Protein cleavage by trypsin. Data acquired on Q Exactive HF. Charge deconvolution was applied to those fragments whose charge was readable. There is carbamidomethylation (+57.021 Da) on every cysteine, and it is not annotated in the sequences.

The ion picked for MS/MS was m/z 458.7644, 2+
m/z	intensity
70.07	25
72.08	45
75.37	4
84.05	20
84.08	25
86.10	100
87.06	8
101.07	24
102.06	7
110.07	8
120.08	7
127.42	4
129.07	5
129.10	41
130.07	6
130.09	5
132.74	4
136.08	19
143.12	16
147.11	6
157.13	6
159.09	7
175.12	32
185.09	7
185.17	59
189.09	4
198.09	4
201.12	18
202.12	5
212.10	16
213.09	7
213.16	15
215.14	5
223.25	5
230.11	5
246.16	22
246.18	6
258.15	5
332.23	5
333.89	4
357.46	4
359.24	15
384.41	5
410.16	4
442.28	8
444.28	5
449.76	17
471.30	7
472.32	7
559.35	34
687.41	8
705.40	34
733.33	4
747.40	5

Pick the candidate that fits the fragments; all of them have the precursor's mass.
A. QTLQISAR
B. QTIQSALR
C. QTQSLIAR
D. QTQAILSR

Choose C, QTQSLIAR. Matched b and y ions stand at 4 for A, 4 for B, 7 for C and 4 for D.

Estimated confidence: 99%
Annotated peaks: 175.12 -> y(1) | 246.16 -> y(2) | 359.24 -> y(3) | 472.32 -> y(4) | 559.35 -> y(5) | 687.41 -> y(6) | 230.11 -> b(2) | 212.10 -> b(2)-H2O | 213.09 -> b(2)-NH3 | 101.07 -> a(1) | 202.12 -> a(2) | 449.76 -> precursor-H2O++ | 84.05 -> Imm-Q-NH3 | 86.10 -> Imm-L/I